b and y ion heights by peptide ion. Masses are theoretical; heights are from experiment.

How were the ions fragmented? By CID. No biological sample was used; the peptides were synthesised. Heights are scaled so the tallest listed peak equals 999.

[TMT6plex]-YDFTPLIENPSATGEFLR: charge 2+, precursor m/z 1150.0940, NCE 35
- x=393.234 y=80 = b1
- x=435.271 y=40 = y3
- x=508.260 y=619 = b2
- x=621.336 y=20 = y5
- x=655.329 y=260 = b3
- x=722.383 y=60 = y6
- x=756.377 y=509 = b4
- x=772.409 y=10 = y14^2+
- x=793.420 y=30 = y7
- x=853.429 y=20 = b5
- x=880.452 y=30 = y8
- x=966.513 y=180 = b6
- x=977.505 y=280 = y9
- x=1079.597 y=220 = b7
- x=1091.548 y=350 = y10
- x=1208.640 y=240 = b8
- x=1220.591 y=230 = y11
- x=1322.683 y=190 = b9
- x=1333.675 y=130 = y12
- x=1446.759 y=40 = y13
- x=1506.768 y=30 = b11
- x=1543.812 y=999 = y14
- x=1577.805 y=30 = b12
- x=1644.859 y=180 = y15
- x=1678.853 y=10 = b13
- x=1791.928 y=390 = y16
- x=1864.917 y=50 = b15
- x=1906.954 y=110 = y17

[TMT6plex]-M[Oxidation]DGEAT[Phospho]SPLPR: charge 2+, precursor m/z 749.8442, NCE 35
- x=272.172 y=80 = y2
- x=377.206 y=40 = b1
- x=385.256 y=30 = y3
- x=482.309 y=250 = y4
- x=492.233 y=360 = b2
- x=504.232 y=20 = y9^2+
- x=549.254 y=20 = b3
- x=561.745 y=10 = y10^2+
- x=569.341 y=999 = y5
- x=678.297 y=230 = b4
- x=821.392 y=30 = y7
- x=930.348 y=20 = b6
- x=1007.456 y=290 = y9
- x=1017.380 y=10 = b7
- x=1114.432 y=20 = b8
- x=1122.483 y=40 = y10
- x=1227.517 y=50 = b9
- x=1324.569 y=20 = b10

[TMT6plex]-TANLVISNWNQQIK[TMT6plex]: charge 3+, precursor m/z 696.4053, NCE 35
- x=309.213 y=29 = y3^2+
- x=331.218 y=29 = b1
- x=373.242 y=29 = y4^2+
- x=376.276 y=999 = y1
- x=430.264 y=73 = y5^2+
- x=489.360 y=676 = y2
- x=516.298 y=44 = b3
- x=523.303 y=103 = y6^2+
- x=580.325 y=132 = y7^2+
- x=617.418 y=352 = y3
- x=623.841 y=118 = y8^2+
- x=629.382 y=132 = b4
- x=680.383 y=147 = y9^2+
- x=728.450 y=397 = b5
- x=745.477 y=191 = y4
- x=786.459 y=44 = y11^2+
- x=841.534 y=426 = b6
- x=843.480 y=88 = y12^2+
- x=859.520 y=294 = y5
- x=928.567 y=132 = b7
- x=1042.609 y=176 = b8
- x=1045.599 y=59 = y6
- x=1159.642 y=15 = y7
- x=1228.689 y=59 = b9
- x=1246.674 y=29 = y8
- x=1342.732 y=29 = b10

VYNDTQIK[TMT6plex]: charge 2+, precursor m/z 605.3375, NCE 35
- x=263.139 y=190 = b2
- x=359.737 y=95 = y4^2+
- x=376.276 y=999 = y1
- x=377.182 y=380 = b3
- x=417.250 y=95 = y5^2+
- x=474.272 y=999 = y6^2+
- x=489.360 y=999 = y2
- x=492.209 y=809 = b4
- x=555.803 y=476 = y7^2+
- x=593.257 y=523 = b5
- x=617.418 y=285 = y3
- x=718.466 y=190 = y4
- x=721.315 y=333 = b6
- x=833.493 y=190 = y5
- x=834.399 y=619 = b7
- x=947.536 y=190 = y6

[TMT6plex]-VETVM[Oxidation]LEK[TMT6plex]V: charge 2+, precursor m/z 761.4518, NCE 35
- x=329.239 y=260 = b1
- x=359.239 y=10 = y4^2+
- x=458.281 y=420 = b2
- x=475.344 y=470 = y2
- x=559.329 y=210 = b3
- x=604.387 y=180 = y3
- x=658.397 y=430 = b4
- x=702.912 y=999 = b8^2+
- x=717.471 y=170 = y4
- x=805.433 y=100 = b5
- x=864.506 y=200 = y5
- x=918.517 y=80 = b6
- x=963.575 y=110 = y6
- x=1047.559 y=290 = b7
- x=1064.622 y=240 = y7
- x=1193.665 y=260 = y8

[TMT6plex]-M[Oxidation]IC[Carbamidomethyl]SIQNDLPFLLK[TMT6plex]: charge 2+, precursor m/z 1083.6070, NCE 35
- x=376.276 y=190 = y1
- x=377.206 y=50 = b1
- x=489.360 y=170 = y2
- x=490.290 y=50 = b2
- x=602.444 y=140 = y3
- x=650.320 y=40 = b3
- x=737.352 y=60 = b4
- x=749.512 y=50 = y4
- x=758.950 y=60 = y11^2+
- x=838.966 y=10 = y12^2+
- x=846.565 y=919 = y5
- x=850.436 y=110 = b5
- x=959.649 y=999 = y6
- x=978.495 y=100 = b6
- x=1092.538 y=20 = b7
- x=1188.719 y=200 = y8
- x=1207.565 y=480 = b8
- x=1316.778 y=260 = y9
- x=1320.649 y=360 = b9
- x=1429.862 y=80 = y10
- x=1516.894 y=120 = y11
- x=1564.770 y=50 = b11
- x=1676.924 y=140 = y12
- x=1677.854 y=80 = b12
- x=1790.008 y=80 = y13
- x=1790.938 y=110 = b13

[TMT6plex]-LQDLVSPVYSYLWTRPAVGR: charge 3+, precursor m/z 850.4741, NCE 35
- x=343.254 y=204 = b1
- x=471.313 y=148 = b2
- x=499.299 y=296 = y5
- x=528.309 y=55 = y9^2+
- x=586.340 y=999 = b3
- x=653.357 y=74 = y11^2+
- x=655.400 y=37 = y6
- x=699.424 y=296 = b4
- x=734.888 y=55 = y12^2+
- x=756.448 y=74 = y7
- x=784.423 y=74 = y13^2+
- x=798.492 y=481 = b5
- x=832.949 y=333 = y14^2+
- x=876.465 y=407 = y15^2+
- x=885.524 y=389 = b6
- x=925.999 y=426 = y16^2+
- x=942.527 y=55 = y8
- x=982.577 y=666 = b7
- x=1026.062 y=148 = b15^2+
- x=1040.055 y=222 = y18^2+
- x=1055.611 y=74 = y9
- x=1074.588 y=37 = b16^2+
- x=1081.646 y=240 = b8
- x=1104.084 y=278 = y19^2+
- x=1188.152 y=222 = b19^2+
- x=1218.674 y=19 = y10
- x=1244.709 y=55 = b9
- x=1305.706 y=19 = y11
- x=1331.741 y=37 = b10
- x=1494.804 y=37 = b11
- x=1607.888 y=37 = b12